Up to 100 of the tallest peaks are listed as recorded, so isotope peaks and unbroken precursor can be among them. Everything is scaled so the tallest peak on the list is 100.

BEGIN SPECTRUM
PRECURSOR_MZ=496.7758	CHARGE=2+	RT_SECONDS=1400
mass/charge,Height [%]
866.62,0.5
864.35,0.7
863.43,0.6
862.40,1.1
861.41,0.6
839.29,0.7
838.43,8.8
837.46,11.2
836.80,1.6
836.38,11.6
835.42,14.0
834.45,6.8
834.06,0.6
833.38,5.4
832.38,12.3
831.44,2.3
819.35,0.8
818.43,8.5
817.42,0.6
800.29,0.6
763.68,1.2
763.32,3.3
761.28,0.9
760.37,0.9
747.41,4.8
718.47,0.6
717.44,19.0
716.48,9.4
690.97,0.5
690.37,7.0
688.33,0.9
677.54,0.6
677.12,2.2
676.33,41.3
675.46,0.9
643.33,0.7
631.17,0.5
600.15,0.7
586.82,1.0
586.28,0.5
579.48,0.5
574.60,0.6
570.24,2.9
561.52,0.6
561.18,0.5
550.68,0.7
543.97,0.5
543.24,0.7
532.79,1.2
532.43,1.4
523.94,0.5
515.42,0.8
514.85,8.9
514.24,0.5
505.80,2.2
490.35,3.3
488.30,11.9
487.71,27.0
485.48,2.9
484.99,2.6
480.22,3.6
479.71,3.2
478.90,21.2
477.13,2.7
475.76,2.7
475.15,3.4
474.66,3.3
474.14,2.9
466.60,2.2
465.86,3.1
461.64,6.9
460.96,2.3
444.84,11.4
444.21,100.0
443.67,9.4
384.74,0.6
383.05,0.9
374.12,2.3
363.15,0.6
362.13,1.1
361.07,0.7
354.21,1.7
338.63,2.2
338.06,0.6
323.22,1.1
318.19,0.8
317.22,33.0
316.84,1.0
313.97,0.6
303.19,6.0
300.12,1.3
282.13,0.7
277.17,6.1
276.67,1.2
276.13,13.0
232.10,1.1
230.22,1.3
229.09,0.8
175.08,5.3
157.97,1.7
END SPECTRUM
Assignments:
- 175.08: y1 +R
- 317.22: y3 +AA
- 490.35: b2 +(+304.21)-GQ
- 676.33: b4 +AD
- 747.41: b5 +A
- 818.43: b6 +A
- 487.71: prec-H2O(2+)
- 819.35: b6 isotope
Ranking:
1. (+304.21)-GQADAAR [fairly high]
Chemical formula: C34[13C]7H70N12[15N]2O14
Monoisotopic mass: 991.5371 Da
Error: -0.1 ppm
Matched intensity: 24%
From protein: Aspartyl/glutamyl-tRNA(Asn/Gln) amidotransferase subunit B (gatB, A0A291QGN3)
Protein positions: 484-490
Protein's organism: Streptomyces formicae

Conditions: Derived from Streptomyces formicae. Conditions of this sample: material: whole-cell biomass; medium: SFM agar; time: 5 days growth. Digested with trypsin. Acquisition details: instrument Orbitrap Eclipse, fragmentation CID. Fragment masses are of low resolution, good to about 0.5 m/z.